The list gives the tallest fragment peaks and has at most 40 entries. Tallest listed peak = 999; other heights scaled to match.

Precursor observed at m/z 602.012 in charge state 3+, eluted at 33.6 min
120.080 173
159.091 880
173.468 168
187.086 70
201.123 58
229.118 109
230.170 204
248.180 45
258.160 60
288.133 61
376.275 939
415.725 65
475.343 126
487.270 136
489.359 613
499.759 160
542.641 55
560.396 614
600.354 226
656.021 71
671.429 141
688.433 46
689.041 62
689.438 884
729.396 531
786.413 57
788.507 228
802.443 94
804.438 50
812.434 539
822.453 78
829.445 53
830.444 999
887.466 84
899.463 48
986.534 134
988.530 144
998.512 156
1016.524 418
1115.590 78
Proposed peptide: [TMT6plex]-QEIETWVEALK[TMT6plex]
Probability correct: 99%
Modifications: a TMT 6/10/11-plex tag on the N-terminus and a TMT 6/10/11-plex tag on K11 | Calculated mass: 1803.0184 Da | Share of listed intensity explained: 83% | Bond coverage: 9 of 10 | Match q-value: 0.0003 | From protein: PB1 domain-containing protein (CTHT_0071400, G0SFM7) | Position in protein: 5-15 | Organism: Chaetomium thermophilum | Precursor neutral mass: 1803.014 Da | Order taken from the database: Q1-E2
Assigned peaks: 159.09: imm W; 201.12: int VE-CO; 229.12: int VE; 230.17: cleaved tag; 288.13: int TW; 376.28: y1; 487.27: b2; 489.36: y2; 560.40: y3; 600.35: b3; 671.43: y4-H2O; 689.44: y4; 729.40: b4; 788.51: y5; 802.44: a5; 812.43: b5-H2O; 830.44: b5; 988.53: a6; 998.51: b6-H2O; 1016.52: b6; 1115.59: b7

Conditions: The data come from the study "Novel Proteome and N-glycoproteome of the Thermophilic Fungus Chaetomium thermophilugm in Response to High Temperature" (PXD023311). Sample source (organism): Thermochaetoides thermophila. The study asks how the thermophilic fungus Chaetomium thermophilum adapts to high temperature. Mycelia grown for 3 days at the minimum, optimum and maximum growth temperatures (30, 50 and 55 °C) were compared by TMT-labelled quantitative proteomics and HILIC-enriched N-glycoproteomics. Conditions of this sample: strain: CGMCC 3.17990; material: mycelium; medium: CCM medium; time: 3 days growth; temperature: 30, 50 and 55 °C mixed in one TMT set; fraction: 18. Protein cleavage by trypsin. The instrument in this experiment was Q Exactive Plus; ions were fragmented by HCD.